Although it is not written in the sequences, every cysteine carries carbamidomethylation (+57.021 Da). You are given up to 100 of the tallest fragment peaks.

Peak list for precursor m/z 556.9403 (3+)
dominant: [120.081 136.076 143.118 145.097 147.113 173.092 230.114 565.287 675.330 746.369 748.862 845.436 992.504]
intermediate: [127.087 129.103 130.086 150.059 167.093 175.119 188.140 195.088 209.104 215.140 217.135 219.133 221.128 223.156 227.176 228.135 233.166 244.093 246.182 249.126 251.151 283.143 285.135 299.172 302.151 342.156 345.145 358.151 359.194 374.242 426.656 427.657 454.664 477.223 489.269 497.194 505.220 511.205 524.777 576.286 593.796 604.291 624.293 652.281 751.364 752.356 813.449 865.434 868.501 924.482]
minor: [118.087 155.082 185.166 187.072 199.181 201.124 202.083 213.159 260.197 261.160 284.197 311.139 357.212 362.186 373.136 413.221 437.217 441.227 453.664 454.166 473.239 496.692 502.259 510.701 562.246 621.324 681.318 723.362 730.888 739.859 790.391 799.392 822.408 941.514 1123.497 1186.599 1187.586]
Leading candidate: ATFYGHFVAGEDQVK 99%
PTMs: none
Molecular formula: C77H109N19O23
Mass error: +2.8 ppm
Share of listed intensity explained: 60%
Organism: Psylliodes chrysocephalus
Measured neutral mass: 1667.799 Da
Residues whose order the peaks leave open: F3-Y4, G10-E11
Assigned peaks:
120.081	Imm-F
129.103	y1-H2O
130.086	y1-NH3
136.076	Imm-Y
145.097	a2
147.113	y1
155.082	b2-H2O
167.093	internal-GH-CO
173.092	b2
187.072	internal-GE
195.088	internal-GH
221.128	internal-TF-CO
228.135	internal-QV
244.093	internal-DQ
246.182	y2
249.126	internal-TF
283.143	internal-FY-CO
285.135	internal-HF
302.151	b3-H2O
311.139	internal-FY
342.156	internal-GHF
357.212	y3-NH3
358.151	internal-YGH
373.136	internal-EDQ
374.242	y3
441.227	internal-GHFV
489.269	y4
505.220	internal-FYGH
565.287	y10²⁺
593.796	y11²⁺
675.330	y6
739.859	y13-H2O²⁺
746.369	y7
748.862	y13²⁺
799.392	y14²⁺
845.436	y8
992.504	y9

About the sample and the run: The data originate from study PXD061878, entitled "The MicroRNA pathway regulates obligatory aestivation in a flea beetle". Origin (species): Psylliodes chrysocephalus. The sample: material: whole body, adult females (pool of 4). Proteins were digested with trypsin. Which instrument and fragmentation? Q Exactive and HCD.